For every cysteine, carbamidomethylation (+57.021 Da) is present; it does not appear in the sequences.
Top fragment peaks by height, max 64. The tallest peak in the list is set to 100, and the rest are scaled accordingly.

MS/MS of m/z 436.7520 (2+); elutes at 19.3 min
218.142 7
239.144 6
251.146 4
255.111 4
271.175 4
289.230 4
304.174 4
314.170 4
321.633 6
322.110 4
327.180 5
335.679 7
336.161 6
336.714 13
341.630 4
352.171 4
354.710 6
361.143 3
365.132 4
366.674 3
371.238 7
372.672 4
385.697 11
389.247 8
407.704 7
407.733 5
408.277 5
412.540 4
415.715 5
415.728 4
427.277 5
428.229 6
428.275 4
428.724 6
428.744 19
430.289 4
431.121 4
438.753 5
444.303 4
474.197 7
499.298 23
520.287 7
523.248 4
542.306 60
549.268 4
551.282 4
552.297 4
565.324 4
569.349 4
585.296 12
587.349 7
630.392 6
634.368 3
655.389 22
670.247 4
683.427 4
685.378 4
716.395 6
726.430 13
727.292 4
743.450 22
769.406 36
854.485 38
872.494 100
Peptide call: EALDRLR (confidence 0.95)
Monoisotopic mass: 871.4876 Da
Cleavages seen: 5 of 6
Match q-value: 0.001
From protein: Chaperone protein ClpB (clpB, Q9A9T4)
Precursor neutral mass: 871.489 Da
Order taken from the database: L6-R7
Fragment assignments:
m/z 271.18: y2-NH3+
m/z 314.17: b3+
m/z 336.71: y5++
m/z 427.28: y3-NH3+
m/z 444.30: y3+
m/z 542.31: y4-NH3+
m/z 585.30: b5+
m/z 655.39: y5-NH3+
m/z 726.43: y6-NH3+
m/z 743.45: y6+
m/z 872.49: precursor+

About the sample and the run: This one is from Caulobacter vibrioides NA1000. Experimental condition: strain: NA1000; material: whole cells. Proteins were cut into peptides with trypsin. Instrument = timsTOF Pro.